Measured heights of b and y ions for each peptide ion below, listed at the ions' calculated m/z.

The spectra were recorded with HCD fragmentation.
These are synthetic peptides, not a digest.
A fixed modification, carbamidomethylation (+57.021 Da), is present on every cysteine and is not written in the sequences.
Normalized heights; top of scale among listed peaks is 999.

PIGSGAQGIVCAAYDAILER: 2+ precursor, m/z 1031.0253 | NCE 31
175.1190	228	y1+
211.1441	286	b2+
268.1656	262	b3+
304.1616	90	y2+
355.1976	143	b4+
417.2456	228	y3+
483.2562	310	b6+
530.3297	86	y4+
601.3668	571	y5+
611.3148	291	b7+
668.3362	163	b8+
716.3937	175	y6+
781.4203	278	b9+
879.4570	230	y7+
880.4887	267	b10+
950.4942	258	y8+
1021.5313	310	y9+
1181.5619	899	y10+
1280.6304	999	y11+
1393.7144	197	y12+
1450.7358	758	y13+
1578.7944	194	y14+
1649.8315	100	y15+
1706.8530	106	y16+
1850.9065	112	y18+

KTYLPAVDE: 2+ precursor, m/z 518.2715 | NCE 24
148.0604	336	y1+
230.1499	29	b2+
263.0874	999	y2+
302.1787	33	b5++
337.6972	27	b6++
362.1558	74	y3+
387.2314	28	b7++
393.2133	27	b3+
433.1929	20	y4+
444.7449	34	b8++
506.2973	394	b4+
530.2457	453	y5+
603.3501	30	b5+
643.3297	31	y6+
674.3872	314	b6+
773.4556	689	b7+
806.3931	2	y7+
888.4825	254	b8+

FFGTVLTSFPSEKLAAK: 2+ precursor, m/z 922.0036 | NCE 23
147.1128	69	y1+
218.1499	123	y2+
289.1870	65	y3+
295.1441	107	b2+
352.1656	40	b3+
402.2711	79	y4+
453.2133	216	b4+
530.3661	49	y5+
552.2817	194	b5+
646.3665	94	y12++
665.3657	171	b6+
695.9006	167	y13++
746.4245	135	y14++
746.4407	135	y7+
766.4134	91	b7+
774.9352	590	y15++
843.4935	724	y8+
848.9509	81	b16++
853.4454	93	b8+
990.5618	428	y9+
1000.5139	107	b9+
1077.5939	622	y10+
1178.6416	995	y11+
1291.7256	999	y12+
1390.7941	217	y13+
1548.8632	92	y15+
1554.8203	94	b14+
1625.8574	109	b15+
1696.8945	81	b16+

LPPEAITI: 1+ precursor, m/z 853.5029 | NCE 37
132.1019	23	y1+
211.1441	455	b2+
233.1496	139	y2+
308.1969	68	b3+
437.2395	120	b4+
508.2766	999	b5+
621.3607	125	b6+
643.3661	108	y6+
722.4083	55	b7+
740.4189	630	y7+

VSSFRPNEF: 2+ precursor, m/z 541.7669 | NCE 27
166.0863	207	y1+
187.1077	360	b2+
274.1397	9	b3+
295.1288	15	y2+
409.1718	7	y3+
448.7167	14	y7++
459.2274	68	b8++
492.2327	23	y8++
506.2245	110	y4+
577.3093	149	b5+
662.3256	103	y5+
674.3621	5	b6+
788.4050	67	b7+
809.3940	183	y6+
896.4261	999	y7+
917.4476	189	b8+
983.4581	824	y8+

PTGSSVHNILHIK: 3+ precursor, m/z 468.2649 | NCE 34
147.1128	799	y1+
199.1077	309	b2+
256.1292	77	b3+
260.1969	627	y2+
333.6639	291	b7++
343.1612	94	b4+
390.6854	362	b8++
397.2558	400	y3+
430.1932	91	b5+
437.7665	505	y7++
447.2274	403	b9++
487.3007	91	y8++
503.7694	107	b10++
510.3398	281	y4+
529.2617	115	b6+
530.8167	118	y9++
572.2989	189	b11++
574.3328	171	y10++
602.8435	619	y11++
623.4239	210	y5+
653.3673	999	y12++
666.3206	60	b7+
737.4669	501	y6+
780.3635	50	b8+
874.5258	363	y7+
893.4476	84	b9+
1006.5316	202	b10+
1060.6262	74	y9+

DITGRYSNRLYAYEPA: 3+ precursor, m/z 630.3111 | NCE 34
187.1077	999	y2+
229.1183	46	b2+
330.1660	12	b3+
532.2676	32	b9++
543.2885	20	b5+
588.8096	16	b10++
670.3413	35	b11++
705.8599	177	b12++
706.3519	104	b6+
787.3915	233	b13++
826.3981	17	y7+
830.9075	28	y14++
851.9128	725	b14++

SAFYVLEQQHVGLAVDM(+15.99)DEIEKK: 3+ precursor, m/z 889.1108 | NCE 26
147.1128	26	y1+
159.0764	103	b2+
275.2078	99	y2+
306.1448	529	b3+
404.2504	30	y3+
454.7233	36	y7++
469.2082	341	b4+
512.2368	27	y8++
517.3344	26	y4+
561.7710	40	y9++
568.2766	246	b5+
597.2896	58	y10++
653.8316	12	y11++
680.3383	31	b12++
681.3607	79	b6+
682.3423	63	y12++
731.8765	28	y13++
736.8802	18	b13++
761.4039	29	y6+
772.3988	32	b14++
800.4060	101	y14++
810.4033	25	b7+
864.4352	82	y15++
908.4393	72	y7+
928.4645	162	y16++
938.4618	18	b8+
992.9858	477	y17++
1023.4663	118	y8+
1049.5278	999	y18++
1099.0621	652	y19++
1122.5347	68	y9+
1180.5938	429	y20++
1193.5718	73	y10+
1203.5793	13	b10+
1254.1279	122	y21++
1302.6477	24	b11+
1306.6559	14	y11+
1363.6774	123	y12+
1462.7457	24	y13+
1472.7533	18	b13+
1543.7904	13	b14+
1599.8047	19	y14+